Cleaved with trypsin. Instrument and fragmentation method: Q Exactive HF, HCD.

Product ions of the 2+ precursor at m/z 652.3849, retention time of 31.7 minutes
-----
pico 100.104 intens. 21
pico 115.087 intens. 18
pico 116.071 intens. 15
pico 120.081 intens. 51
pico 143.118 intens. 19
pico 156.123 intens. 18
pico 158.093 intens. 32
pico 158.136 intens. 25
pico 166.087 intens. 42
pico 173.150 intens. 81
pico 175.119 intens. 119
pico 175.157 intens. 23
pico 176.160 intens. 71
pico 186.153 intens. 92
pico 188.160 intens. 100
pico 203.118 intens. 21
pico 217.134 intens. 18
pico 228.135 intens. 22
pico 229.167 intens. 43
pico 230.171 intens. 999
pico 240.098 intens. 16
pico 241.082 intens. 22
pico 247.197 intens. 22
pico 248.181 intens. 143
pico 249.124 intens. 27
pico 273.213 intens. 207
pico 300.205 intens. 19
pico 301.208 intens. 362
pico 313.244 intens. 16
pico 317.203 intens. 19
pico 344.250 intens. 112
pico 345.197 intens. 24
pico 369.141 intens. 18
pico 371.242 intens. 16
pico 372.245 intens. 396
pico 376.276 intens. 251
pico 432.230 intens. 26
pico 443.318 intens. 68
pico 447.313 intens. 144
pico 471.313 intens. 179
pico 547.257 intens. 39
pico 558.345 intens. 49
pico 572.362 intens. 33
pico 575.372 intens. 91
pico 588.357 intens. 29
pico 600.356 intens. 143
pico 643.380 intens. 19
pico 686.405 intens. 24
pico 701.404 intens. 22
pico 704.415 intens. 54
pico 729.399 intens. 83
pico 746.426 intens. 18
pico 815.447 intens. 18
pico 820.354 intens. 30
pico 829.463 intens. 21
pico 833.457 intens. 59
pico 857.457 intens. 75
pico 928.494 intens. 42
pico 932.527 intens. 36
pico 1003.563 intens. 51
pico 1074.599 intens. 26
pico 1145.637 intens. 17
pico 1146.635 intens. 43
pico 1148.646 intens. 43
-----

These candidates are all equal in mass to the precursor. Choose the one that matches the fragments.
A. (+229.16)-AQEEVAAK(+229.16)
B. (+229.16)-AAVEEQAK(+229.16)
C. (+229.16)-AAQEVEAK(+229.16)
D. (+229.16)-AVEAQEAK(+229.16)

The answer is (+229.16)-AAVEEQAK(+229.16), option B. Count of matched b and y ions: 6 for A, 14 for B, 8 for C and 8 for D.

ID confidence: 99%
Labelled peaks: intact tag = 230.171; a1 = 273.213; b1 = 301.208; a2 = 344.250; b2 = 372.245; y1 = 376.276; a3 = 443.318; y2 = 447.313; b3 = 471.313; y3-NH3 = 558.345; a4 = 572.362; y3 = 575.372; b4 = 600.356; p-H2O++ = 643.380; y4-H2O = 686.405; a5 = 701.404; y4 = 704.415; b5 = 729.399; y5-H2O = 815.447; a6 = 829.463; y5 = 833.457; b6 = 857.457; b7 = 928.494; y6 = 932.527; y7 = 1003.563